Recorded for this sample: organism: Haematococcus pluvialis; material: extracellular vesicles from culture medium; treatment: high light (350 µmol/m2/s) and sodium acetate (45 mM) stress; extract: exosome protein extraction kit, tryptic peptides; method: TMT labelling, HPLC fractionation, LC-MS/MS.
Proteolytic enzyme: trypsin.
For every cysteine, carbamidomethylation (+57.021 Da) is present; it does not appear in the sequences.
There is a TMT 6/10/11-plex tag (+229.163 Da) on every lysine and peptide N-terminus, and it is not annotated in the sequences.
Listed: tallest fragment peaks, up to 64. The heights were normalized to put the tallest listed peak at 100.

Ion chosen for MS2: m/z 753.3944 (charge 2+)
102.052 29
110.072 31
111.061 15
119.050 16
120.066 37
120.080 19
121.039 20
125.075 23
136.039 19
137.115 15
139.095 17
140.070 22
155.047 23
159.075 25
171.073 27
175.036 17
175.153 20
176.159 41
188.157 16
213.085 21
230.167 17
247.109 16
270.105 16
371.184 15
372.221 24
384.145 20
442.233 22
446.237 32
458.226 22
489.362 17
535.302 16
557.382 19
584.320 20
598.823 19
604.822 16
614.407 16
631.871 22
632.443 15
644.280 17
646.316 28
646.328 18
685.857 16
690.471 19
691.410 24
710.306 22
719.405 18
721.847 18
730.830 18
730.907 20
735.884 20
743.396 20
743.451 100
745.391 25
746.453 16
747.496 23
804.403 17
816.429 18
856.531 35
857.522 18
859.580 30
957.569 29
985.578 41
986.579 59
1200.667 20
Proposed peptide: LLTGELETNEGT
Confidence: near certain, 99%
Modifications: only the fixed ones; Monoisotopic mass: 1504.7824 Da; Share of listed intensity explained: 20%; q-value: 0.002; Measured neutral mass: 1504.774 Da; Peptide ends: one end was not made by the enzyme; Order taken from the database: L1-T3, T8-N9, E10-G11
Marked peaks:
102.052 29 ?
110.072 31 ?
111.061 15 ?
119.050 16 ?
120.066 37 y1
120.080 19 ?
121.039 20 ?
125.075 23 ?
136.039 19 ?
137.115 15 ?
139.095 17 ?
140.070 22 ?
155.047 23 ?
159.075 25 y2-H2O
171.073 27 ?
175.036 17 ?
175.153 20 ?
176.159 41 ?
188.157 16 ?
213.085 21 ?
230.167 17 ?
247.109 16 ?
270.105 16 ?
371.184 15 ?
372.221 24 ?
384.145 20 ?
442.233 22 ?
446.237 32 ?
458.226 22 ?
489.362 17 ?
535.302 16 ?
557.382 19 b3
584.320 20 ?
598.823 19 ?
604.822 16 ?
614.407 16 b4
631.871 22 ?
632.443 15 ?
644.280 17 ?
646.316 28 ?
646.328 18 ?
685.857 16 ?
690.471 19 ?
691.410 24 ?
710.306 22 ?
719.405 18 ?
721.847 18 ?
730.830 18 ?
730.907 20 ?
735.884 20 ?
743.396 20 ?
743.451 100 b5
745.391 25 ?
746.453 16 ?
747.496 23 ?
804.403 17 ?
816.429 18 ?
856.531 35 b6
857.522 18 ?
859.580 30 ?
957.569 29 ?
985.578 41 b7
986.579 59 ?
1200.667 20 b9